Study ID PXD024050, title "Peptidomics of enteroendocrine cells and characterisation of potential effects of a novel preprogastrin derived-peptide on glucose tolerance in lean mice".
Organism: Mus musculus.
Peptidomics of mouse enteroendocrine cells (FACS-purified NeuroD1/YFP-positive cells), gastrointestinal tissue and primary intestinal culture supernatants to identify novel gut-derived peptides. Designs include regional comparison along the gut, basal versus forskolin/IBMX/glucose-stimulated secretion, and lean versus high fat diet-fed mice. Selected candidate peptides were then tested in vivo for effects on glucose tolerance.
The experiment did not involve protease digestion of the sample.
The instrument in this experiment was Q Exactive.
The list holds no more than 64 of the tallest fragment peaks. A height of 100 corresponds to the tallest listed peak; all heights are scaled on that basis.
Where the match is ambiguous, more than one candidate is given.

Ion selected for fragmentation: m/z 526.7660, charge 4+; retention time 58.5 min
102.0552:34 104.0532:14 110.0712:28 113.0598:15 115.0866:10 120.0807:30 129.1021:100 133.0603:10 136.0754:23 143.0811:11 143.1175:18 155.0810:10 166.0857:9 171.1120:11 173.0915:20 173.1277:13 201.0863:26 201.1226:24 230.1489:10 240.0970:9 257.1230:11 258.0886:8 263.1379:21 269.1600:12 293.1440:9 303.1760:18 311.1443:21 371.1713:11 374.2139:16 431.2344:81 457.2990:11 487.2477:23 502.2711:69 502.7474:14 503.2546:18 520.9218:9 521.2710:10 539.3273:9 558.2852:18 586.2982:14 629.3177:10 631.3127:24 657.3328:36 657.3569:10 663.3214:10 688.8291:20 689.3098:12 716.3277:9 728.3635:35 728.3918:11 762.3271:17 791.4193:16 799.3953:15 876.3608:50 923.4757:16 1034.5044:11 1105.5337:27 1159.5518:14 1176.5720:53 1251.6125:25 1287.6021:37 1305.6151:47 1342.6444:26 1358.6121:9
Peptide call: AVKSAEAAAEATKNMEAGAGRA
Probability: 99%
Matched intensity: 41%; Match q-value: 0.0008; Residues whose order the peaks leave open: A1-V2, K3-A7, K13-M15, G20-A22
What each peak is:
102.0552: E immonium
104.0532: M immonium
143.1175: a2+
171.1120: b2+
257.1230: int AGAG
303.1760: y3+
374.2139: y4+
431.2344: y5+
502.2711: y6+
502.7474: y10++
631.3127: y7+
657.3569: b7+
688.8291: y14++
728.3635: b15-H2O++
728.3918: b8+
1105.5337: y11+
1159.5518: y12-NH3+
1176.5720: y12+
1287.6021: y13-H2O+
1305.6151: y13+